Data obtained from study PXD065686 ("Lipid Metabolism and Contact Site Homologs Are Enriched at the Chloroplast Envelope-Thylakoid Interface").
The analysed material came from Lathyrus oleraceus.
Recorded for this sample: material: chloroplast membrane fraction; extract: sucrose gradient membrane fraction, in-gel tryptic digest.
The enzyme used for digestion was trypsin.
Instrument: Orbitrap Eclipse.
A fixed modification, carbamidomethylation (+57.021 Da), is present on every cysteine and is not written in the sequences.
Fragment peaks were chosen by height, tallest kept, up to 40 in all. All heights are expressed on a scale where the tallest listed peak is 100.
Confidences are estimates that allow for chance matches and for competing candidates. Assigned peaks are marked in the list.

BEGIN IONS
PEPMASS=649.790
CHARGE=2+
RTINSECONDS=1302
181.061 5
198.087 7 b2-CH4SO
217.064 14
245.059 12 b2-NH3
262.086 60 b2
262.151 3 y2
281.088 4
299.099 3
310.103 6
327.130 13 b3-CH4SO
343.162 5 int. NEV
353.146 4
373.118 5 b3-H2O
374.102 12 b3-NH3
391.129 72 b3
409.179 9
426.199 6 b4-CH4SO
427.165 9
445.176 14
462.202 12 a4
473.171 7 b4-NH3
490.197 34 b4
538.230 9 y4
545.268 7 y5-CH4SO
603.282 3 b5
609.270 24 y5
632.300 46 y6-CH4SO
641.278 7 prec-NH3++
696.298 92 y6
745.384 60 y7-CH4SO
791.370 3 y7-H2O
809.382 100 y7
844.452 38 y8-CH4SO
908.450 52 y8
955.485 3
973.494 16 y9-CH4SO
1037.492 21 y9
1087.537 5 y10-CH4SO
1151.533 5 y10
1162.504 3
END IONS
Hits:
* M[+15.9949]NEVISAEM[+15.9949]SR (99%)
Share of listed intensity explained: 91%; Cleavages seen: 8 of 10; Observed mass: 1297.565 Da; Order not fixed by the main ion series: E8-M9, S10-R11